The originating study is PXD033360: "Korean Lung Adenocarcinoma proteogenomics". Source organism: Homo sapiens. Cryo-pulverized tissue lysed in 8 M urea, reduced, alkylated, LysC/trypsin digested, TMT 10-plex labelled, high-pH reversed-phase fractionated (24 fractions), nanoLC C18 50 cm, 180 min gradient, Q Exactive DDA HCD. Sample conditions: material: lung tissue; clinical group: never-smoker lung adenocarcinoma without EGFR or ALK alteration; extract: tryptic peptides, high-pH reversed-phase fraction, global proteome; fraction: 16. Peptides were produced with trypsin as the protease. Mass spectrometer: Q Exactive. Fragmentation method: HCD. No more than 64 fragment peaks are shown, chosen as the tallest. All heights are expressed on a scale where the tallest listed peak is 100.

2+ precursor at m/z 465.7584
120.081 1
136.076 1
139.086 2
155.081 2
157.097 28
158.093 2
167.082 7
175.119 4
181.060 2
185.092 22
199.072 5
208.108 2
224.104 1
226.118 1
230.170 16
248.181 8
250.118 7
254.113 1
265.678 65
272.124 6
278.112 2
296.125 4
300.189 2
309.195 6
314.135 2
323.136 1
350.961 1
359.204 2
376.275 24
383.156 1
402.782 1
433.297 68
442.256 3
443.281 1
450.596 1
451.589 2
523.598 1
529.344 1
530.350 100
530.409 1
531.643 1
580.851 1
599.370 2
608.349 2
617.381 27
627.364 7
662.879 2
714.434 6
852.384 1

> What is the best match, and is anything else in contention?
[Acetyl]-SSPSPGK[TMT6plex] - almost certain, 99%

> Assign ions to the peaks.
155.081: int. PG, 157.097: int. SP-CO, 167.082: int. SP-H2O, 185.092: int. SP, 199.072: b2-H2O, 230.170: cleaved tag, 254.113: int. SPS-H2O, 272.124: int. SPS, 296.125: b3-H2O, 300.189: y4-H2O 2+, 309.195: y4 2+, 314.135: b3, 376.275: y1, 383.156: b4-H2O, 433.297: y2, 530.350: y3, 599.370: y4-H2O, 617.381: y4, 714.434: y5

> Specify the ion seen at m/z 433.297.
The peak at m/z 433.297 is assigned to y2, which represents the last 2 residues (GK), charge 1+.

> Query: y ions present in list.
y1, y2, y3, y4 and y5.

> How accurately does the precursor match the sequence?
Theory gives m/z 465.7583; the error is then +0.2 ppm.